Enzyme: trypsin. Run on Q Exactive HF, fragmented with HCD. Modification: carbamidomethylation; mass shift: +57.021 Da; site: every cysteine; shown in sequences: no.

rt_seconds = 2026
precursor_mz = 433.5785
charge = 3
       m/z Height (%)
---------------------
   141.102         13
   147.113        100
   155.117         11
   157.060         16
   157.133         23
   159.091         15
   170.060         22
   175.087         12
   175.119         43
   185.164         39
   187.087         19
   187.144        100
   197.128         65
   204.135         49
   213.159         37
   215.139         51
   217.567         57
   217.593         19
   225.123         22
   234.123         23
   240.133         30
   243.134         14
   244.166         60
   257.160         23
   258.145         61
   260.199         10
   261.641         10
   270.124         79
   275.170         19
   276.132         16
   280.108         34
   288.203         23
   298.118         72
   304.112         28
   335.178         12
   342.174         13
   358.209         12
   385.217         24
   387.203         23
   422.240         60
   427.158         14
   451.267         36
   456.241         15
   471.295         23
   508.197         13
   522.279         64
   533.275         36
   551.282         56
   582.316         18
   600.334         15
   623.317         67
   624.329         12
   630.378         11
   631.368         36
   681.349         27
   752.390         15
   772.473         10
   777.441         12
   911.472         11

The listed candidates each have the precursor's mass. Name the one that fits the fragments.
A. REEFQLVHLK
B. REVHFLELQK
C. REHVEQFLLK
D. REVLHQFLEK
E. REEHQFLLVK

Choose B, REVHFLELQK. Matches (b and y ions) = 2 for A, 10 for B, 6 for C, 2 for D and 1 for E.

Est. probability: 99%
Annotation:
mz,ion
147.113,y1
522.279,b4
258.145,y2-NH3
385.217,b3
257.160,y2-H2O
275.170,y2
456.241,b7++
777.441,y6
335.178,b5++
911.472,b7
630.378,y5
261.641,b4++